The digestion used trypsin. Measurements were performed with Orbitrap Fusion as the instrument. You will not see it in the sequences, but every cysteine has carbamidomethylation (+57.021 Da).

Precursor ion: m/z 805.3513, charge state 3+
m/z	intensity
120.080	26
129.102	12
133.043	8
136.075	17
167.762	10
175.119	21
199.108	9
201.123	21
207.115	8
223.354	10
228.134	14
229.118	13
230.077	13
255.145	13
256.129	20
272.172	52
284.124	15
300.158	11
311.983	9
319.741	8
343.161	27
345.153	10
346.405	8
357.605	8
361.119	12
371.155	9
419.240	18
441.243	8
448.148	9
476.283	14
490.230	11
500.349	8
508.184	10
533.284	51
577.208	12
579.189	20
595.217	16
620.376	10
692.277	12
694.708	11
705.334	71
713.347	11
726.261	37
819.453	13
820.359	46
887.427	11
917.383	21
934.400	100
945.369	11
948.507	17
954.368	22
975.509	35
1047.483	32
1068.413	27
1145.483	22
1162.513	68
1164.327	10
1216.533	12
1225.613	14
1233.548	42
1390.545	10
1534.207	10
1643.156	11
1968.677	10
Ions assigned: 175.12 (y1 +R); 272.17 (y2 +P); 419.24 (y3 +F); 533.28 (y4 +N); 705.33 (y6 +GD); 820.36 (y7 +D); 934.40 (y8 +N); 1047.48 (y9 +L); 1162.51 (y10 +D); 1233.55 (y11 +A); 579.19 (b5); 726.26 (b6 +F); 954.37 (b8 +ID); 1068.41 (b9 +N); 255.15 (y2-NH3); 917.38 (y8-NH3); 1145.48 (y10-NH3); 1216.53 (y11-NH3); 201.12 (internal-ID-CO); 228.13 (internal-NL); 229.12 (internal-ID); 230.08 (internal-DN); 300.16 (internal-LAD); 343.16 (internal-IDN); 361.12 (internal-CAE); 448.15 (internal-SCAE); 490.23 (internal-FIDN); 508.18 (internal-CAEF); 120.08 (imm F); 133.04 (imm C(cam))
Matches:
* MSCAEFIDNLADLNDGDNFPR | very high
Formula: C101H152N28O37S2 | Theoretical neutral mass: 2413.0315 Da | Precursor mass error: +0.3 ppm | Cleavages seen: 14 of 20 | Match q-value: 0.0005 | Observed mass: 2413.032 Da